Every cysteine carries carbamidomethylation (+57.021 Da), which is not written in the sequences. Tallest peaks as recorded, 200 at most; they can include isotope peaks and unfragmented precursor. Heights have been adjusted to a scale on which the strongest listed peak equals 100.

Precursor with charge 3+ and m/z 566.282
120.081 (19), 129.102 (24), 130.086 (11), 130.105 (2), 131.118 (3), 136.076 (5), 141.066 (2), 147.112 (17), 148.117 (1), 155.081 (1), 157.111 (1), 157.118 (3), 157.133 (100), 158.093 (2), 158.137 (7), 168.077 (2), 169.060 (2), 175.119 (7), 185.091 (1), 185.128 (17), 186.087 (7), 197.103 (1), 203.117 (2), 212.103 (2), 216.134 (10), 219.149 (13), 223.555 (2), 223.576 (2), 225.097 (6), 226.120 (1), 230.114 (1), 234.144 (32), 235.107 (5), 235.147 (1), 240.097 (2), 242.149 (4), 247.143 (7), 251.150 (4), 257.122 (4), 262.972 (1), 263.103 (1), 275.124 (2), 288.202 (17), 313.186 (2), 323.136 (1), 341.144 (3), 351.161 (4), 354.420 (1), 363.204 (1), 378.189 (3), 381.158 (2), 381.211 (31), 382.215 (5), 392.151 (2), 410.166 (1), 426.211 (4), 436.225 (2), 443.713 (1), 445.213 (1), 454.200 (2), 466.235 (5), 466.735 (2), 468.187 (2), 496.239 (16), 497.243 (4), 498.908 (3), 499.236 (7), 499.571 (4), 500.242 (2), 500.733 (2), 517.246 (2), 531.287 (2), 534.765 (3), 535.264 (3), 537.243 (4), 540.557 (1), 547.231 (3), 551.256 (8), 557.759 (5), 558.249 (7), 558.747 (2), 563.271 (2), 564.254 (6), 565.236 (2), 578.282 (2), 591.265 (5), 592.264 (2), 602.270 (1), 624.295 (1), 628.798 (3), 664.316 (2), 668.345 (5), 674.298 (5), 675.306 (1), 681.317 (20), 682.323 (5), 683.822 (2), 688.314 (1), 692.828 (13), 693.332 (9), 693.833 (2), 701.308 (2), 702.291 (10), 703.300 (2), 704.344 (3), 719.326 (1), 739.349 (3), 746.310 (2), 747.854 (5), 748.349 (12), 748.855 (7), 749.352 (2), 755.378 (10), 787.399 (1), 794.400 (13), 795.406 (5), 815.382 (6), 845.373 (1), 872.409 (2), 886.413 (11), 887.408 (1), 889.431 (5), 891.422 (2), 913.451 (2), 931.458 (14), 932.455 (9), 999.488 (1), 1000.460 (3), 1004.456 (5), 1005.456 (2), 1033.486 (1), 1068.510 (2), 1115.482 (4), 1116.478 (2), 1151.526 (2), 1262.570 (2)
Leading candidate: AIQGATSHHLGQN(deam)FSK - 0.99
Modifications: deamidation on N13
Chemical formula: C73H113N23O24
Intensity explained: 66%
Bond coverage: 14 of 15
Protein: Bifunctional glutamate/proline--tRNA ligase (Eprs1, Q8CGC7)
Position in protein: 1235-1250
Order not shown by the fragments: A1-I2
Annotation: 147.112 y1, 234.144 y2, 381.211 y3, 496.239 y4, 624.295 y5, 681.317 y6, 794.400 y7, 931.458 y8, 466.235 y8++, 1068.510 y9, 534.765 y9++, 578.282 y10++, 628.798 y11++, 664.316 y12++, 692.828 y13++, 185.128 b2, 313.186 b3, 129.102 y1-H2O, 130.086 y1-NH3, 216.134 y2-H2O, 363.204 y3-H2O, 913.451 y8-H2O, 683.822 y13-H2O++, 747.854 y14-H2O++, 748.349 y14-NH3++, 886.413 b9-NH3, 443.713 b9-NH3++, 999.488 b10-NH3, 157.133 a2, 158.093 int QG-CO, 186.087 int QG, 197.103 int SH-CO, 212.103 int GAT-H2O, 225.097 int SH, 230.114 int GAT, 235.107 int FS, 242.149 int IQ, 251.150 int HL, 257.122 int QGA, 263.103 int N(deam)F, 275.124 int HH, 436.225 int HLGQ, 120.081 imm F, 130.105 y1-H2O iso1, 148.117 y1 iso1, 158.137 a2 iso1, 235.147 y2 iso1, 382.215 y3 iso1, 466.735 y8++ iso1, 497.243 y4 iso1, 535.264 y9++ iso1, 682.323 y6 iso1, 693.332 y13++ iso1, 693.833 y13++ iso2, 748.855 y14-NH3++ iso1, 749.352 y14-NH3++ iso2, 795.406 y7 iso1, 932.455 y8 iso1

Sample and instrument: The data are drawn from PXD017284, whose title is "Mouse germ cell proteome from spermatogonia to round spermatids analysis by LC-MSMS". The analysed material came from Mus musculus. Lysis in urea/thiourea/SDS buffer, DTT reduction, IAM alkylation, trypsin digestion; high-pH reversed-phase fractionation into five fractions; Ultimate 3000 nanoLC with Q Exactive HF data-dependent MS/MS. Sample details: material: male germ cells; fraction: fraction 3. Proteins were cut into peptides with trypsin. These are HCD spectra acquired on Q Exactive HF.